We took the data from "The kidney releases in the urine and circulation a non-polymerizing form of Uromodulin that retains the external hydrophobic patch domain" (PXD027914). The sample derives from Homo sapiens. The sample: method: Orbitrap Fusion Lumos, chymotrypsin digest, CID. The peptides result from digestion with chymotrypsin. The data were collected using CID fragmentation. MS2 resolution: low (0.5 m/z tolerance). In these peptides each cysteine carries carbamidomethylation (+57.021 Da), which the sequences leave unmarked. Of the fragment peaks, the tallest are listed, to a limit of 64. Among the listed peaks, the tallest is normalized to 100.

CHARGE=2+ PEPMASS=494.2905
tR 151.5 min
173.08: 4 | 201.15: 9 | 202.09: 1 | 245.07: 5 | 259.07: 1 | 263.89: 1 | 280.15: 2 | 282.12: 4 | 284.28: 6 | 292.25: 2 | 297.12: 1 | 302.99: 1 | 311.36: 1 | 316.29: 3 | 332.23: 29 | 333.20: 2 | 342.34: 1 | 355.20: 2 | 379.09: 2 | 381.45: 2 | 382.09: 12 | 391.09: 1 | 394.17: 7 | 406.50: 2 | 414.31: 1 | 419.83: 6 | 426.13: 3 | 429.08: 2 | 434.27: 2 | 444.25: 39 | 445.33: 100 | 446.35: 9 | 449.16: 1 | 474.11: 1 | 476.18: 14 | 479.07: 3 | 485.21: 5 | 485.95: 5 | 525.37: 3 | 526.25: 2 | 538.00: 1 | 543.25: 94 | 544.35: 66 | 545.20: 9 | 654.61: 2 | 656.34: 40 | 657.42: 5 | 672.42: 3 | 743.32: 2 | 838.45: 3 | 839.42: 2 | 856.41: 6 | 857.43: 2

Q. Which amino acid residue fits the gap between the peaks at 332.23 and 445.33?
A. Difference 113.10, in line with leucine or isoleucine (L/I) (residue mass 113.08).

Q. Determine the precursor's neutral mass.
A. (m/z − 1.00728) × 2 = 986.566 Da.

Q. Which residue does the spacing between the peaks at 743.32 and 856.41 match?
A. They sit 113.09 apart, and that matches leucine or isoleucine (L/I) (residue mass 113.08).

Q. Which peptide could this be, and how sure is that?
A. SDLGAVISLL - confident, 99%

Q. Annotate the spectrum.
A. y2 245.07, y3 332.23, y4 445.33, y5 544.35, y7 672.42, b5 444.25, b6 543.25, b7 656.34, b8 743.32, b9 856.41, b4-H2O 355.20, b5-H2O 426.13, b6-H2O 525.37, b9-H2O 838.45, y4 iso1 446.35, y5 iso1 545.20, b7 iso1 657.42, b9-H2O iso1 839.42, b9 iso1 857.43

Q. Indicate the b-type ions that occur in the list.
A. b5, b6, b7, b8 and b9.

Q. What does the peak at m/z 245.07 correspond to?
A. The ion y2 gives the peak at m/z 245.07; it corresponds to the last 2 residues (LL), charge 1+.

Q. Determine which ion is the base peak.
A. That's y4 at m/z 445.33, in other words the last 4 residues (ISLL), charge 1+.

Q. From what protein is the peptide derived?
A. Haptoglobin-related protein (HPR, P00739), residues 2 to 11.